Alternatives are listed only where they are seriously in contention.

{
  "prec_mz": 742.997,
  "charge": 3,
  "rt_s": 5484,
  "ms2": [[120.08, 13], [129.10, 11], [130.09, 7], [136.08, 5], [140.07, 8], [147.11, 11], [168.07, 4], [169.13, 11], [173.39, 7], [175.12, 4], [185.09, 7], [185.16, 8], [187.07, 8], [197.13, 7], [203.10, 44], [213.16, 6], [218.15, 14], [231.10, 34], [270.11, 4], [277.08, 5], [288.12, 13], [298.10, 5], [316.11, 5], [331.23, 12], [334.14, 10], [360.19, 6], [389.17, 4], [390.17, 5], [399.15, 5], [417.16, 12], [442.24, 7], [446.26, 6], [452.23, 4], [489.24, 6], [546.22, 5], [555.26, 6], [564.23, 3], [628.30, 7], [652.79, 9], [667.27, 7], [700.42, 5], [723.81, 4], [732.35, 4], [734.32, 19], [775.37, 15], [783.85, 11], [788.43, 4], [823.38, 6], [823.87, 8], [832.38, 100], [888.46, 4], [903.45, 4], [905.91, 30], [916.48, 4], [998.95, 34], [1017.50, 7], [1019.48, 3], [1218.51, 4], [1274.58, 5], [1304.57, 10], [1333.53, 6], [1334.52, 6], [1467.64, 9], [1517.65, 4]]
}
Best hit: TEGEFPVYGNDDDRADDIAK
Estimated probability: 99%
Modifications: none | Elemental formula: C94H139N25O38 | Intensity explained: 76% | Bond coverage: 13 of 19 | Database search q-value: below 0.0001 | Measured neutral mass: 2225.969 Da
Fragment matches:
  120.08 imm. F
  129.10 y1-18
  130.09 y1-17
  136.08 imm. Y
  147.11 y1
  169.13 PV-28 internal
  187.07 EG internal
  197.13 PV internal
  203.10 a2
  218.15 y2
  231.10 b2
  270.11 b3-18
  288.12 b3
  298.10 EGE-18 internal
  316.11 EGE internal
  331.23 y3
  334.14 GEF internal
  360.19 PVY internal
  389.17 a4
  399.15 b4-18
  417.16 b4
  446.26 y4
  452.23 y8(2+)
  546.22 b5-18
  564.23 b5
  652.79 y12(2+)
  734.32 y13(2+)
  783.85 y14(2+)
  788.43 y7
  823.38 y15-18(2+)
  823.87 y15-17(2+)
  832.38 y15(2+)
  903.45 y8
  905.91 y16(2+)
  998.95 y18(2+)
  1304.57 y12
  1467.64 y13

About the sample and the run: Recorded for this sample: organism: human gut microbiota; material: fecal microbes (stool). The protease used was trypsin. Mass spectrometer: Orbitrap Fusion. Fragmentation method: HCD.